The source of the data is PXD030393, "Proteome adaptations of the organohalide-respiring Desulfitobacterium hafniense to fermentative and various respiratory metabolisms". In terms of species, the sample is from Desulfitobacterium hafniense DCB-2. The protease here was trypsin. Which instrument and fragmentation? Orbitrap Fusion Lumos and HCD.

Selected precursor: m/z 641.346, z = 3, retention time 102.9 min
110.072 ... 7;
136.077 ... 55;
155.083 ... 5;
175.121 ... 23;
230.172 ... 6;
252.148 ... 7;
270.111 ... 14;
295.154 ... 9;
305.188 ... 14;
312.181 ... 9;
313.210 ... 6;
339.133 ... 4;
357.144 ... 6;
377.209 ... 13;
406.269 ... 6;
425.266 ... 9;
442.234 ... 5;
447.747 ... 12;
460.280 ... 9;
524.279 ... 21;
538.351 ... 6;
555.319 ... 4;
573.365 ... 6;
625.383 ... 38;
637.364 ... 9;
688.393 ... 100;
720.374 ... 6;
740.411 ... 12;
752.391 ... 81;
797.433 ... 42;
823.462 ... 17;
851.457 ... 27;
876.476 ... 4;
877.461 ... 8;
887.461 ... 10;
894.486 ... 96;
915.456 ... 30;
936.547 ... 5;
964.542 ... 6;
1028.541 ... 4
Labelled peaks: 110.072 is imm H, 136.077 is imm Y, 155.083 is int(PG), 175.121 is y1, 230.172 is cleaved tag, 270.111 is int(PGD), 295.154 is y2-NH3, 312.181 is y2, 357.144 is int(PGDS), 377.209 is b1, 425.266 is y3, 447.747 is y8++, 460.280 is b2-CH4SO, 524.279 is b2, 538.351 is y4, 573.365 is b3-CH4SO, 625.383 is y5, 637.364 is b3, 688.393 is b4-CH4SO, 740.411 is y6, 752.391 is b4, 797.433 is y7, 851.457 is b5-CH4SO, 876.476 is y8-H2O, 877.461 is y8-NH3, 887.461 is a5, 894.486 is y8, 915.456 is b5, 964.542 is b6-CH4SO, 1028.541 is b6
Match: (+229.16)-M(+15.99)FIDYLPGDSLLHR
Match confidence: secure
Other candidates: none in contention
Molecular formula: C85[13C]4H137N20[15N]O24S
Intensity explained: 90%
Bond coverage: 13 of 13
Protein's organism: Desulfitobacterium hafniense